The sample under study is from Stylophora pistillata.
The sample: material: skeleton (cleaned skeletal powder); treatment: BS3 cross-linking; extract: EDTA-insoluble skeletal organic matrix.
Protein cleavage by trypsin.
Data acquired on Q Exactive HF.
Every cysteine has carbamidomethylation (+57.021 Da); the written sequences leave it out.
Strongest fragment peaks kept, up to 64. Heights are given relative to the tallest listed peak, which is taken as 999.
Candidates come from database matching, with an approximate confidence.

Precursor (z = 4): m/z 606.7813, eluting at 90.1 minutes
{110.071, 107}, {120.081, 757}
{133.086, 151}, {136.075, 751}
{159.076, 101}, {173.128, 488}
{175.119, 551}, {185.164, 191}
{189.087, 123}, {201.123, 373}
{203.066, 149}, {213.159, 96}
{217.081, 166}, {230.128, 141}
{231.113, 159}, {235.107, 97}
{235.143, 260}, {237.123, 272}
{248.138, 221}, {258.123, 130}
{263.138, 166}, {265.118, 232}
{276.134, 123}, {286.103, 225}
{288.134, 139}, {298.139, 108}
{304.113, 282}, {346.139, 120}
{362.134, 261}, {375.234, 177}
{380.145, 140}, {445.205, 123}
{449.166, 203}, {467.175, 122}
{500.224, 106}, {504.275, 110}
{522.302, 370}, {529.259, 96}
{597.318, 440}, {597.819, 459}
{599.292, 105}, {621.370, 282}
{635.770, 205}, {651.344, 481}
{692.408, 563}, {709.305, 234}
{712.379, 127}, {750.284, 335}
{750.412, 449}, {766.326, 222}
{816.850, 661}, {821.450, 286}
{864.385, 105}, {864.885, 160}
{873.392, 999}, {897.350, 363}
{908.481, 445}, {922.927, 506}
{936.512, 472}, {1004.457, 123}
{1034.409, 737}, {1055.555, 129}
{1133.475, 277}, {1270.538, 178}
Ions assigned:
110.071,H immonium
120.081,F immonium
136.075,Y immonium
173.128,a2
175.119,y1
185.164,internal-VL-CO
189.087,internal-DT-CO
201.123,b2
203.066,internal-SD
213.159,internal-VL
217.081,internal-DT
235.143,internal-YV-CO
237.123,internal-TY-CO
263.138,internal-YV
265.118,internal-TY
286.103,internal-SDT-H2O
298.139,b3-H2O
304.113,internal-SDT
362.134,internal-DTY-H2O
380.145,internal-DTY
467.175,internal-SDTY
500.224,internal-TNFH
635.770,y10++
709.305,y11++
750.284,y6
766.326,y12++
816.850,y13++
864.385,y14-H2O++
864.885,y14-NH3++
873.392,y14++
897.350,y7
922.927,y15++
1004.457,y16++
1034.409,y8
1133.475,y9
1270.538,y10
Call: LSDTYVLTNFHVHFGCENDR (confidence 99%)
Chemical formula: C106H154N30O34S; Precursor mass error: -0.1 ppm; Bond coverage: 13 of 19; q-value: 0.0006; Protein: Alpha carbonic anhydrase 16 (CA16, A0A1B0Y5I0); Taxon: Stylophora pistillata; Stretches of unproven order: L1-S2, D3-T4, G15-D19